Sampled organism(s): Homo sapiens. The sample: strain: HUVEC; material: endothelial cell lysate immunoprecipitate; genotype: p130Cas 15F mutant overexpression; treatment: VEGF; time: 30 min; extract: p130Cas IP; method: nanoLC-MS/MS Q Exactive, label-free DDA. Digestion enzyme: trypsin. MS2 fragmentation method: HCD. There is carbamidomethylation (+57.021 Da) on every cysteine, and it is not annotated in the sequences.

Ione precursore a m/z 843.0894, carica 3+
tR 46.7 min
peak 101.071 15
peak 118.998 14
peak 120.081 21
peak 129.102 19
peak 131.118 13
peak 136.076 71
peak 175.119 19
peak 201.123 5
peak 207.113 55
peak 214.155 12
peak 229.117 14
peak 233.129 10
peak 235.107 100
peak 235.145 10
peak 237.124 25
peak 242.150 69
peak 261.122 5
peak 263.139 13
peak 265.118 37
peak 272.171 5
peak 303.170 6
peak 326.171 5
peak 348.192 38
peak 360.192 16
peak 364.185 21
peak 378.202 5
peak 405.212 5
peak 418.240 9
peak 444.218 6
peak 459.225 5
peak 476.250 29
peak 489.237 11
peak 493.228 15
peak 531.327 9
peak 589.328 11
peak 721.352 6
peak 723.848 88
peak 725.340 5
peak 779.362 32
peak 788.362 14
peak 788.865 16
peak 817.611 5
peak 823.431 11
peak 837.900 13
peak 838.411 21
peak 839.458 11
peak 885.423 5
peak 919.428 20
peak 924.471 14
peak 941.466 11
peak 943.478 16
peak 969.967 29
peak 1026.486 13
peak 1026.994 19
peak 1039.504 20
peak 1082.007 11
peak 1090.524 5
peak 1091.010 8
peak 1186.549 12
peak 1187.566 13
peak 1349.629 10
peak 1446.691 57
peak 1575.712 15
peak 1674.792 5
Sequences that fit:
- AYIQITYVEPYFDTYELKDR, confident, 99%
Modifications: none | Chemical formula: C119H171N25O36 | Explained intensity: 86% | Taxon: Homo sapiens | Observed mass: 2526.246 Da
Fragment matches:
m/z 175.119: y1
m/z 418.240: y3
m/z 531.327: y4
m/z 823.431: y6
m/z 924.471: y7
m/z 1039.504: y8
m/z 1349.629: y10
m/z 1446.691: y11
m/z 723.848: y11^2
m/z 1575.712: y12
m/z 788.362: y12^2
m/z 1674.792: y13
m/z 837.900: y13^2
m/z 919.428: y14^2
m/z 969.967: y15^2
m/z 1026.486: y16^2
m/z 1090.524: y17^2
m/z 235.107: b2
m/z 348.192: b3
m/z 476.250: b4
m/z 589.328: b5
m/z 779.362: y12-H2O^2
m/z 1082.007: y17-NH3^2
m/z 459.225: b4-NH3
m/z 207.113: a2
m/z 201.123: int. VE-CO
m/z 214.155: int. IQ-CO
m/z 229.117: int. VE
m/z 233.129: int. PY-CO
m/z 235.145: int. YV-CO
m/z 237.124: int. TY-CO
m/z 242.150: int. IQ
m/z 261.122: int. PY
m/z 263.139: int. YV
m/z 265.118: int. TY
m/z 326.171: int. VEP
m/z 360.192: int. ITY-H2O
m/z 364.185: int. TYV
m/z 378.202: int. ITY
m/z 405.212: int. YIQ
m/z 489.237: int. YVEP
m/z 493.228: int. TYVE
m/z 101.071: immonium Q
m/z 120.081: immonium F
m/z 136.076: immonium Y
m/z 788.865: y12^2+i
m/z 1026.994: y16^2+i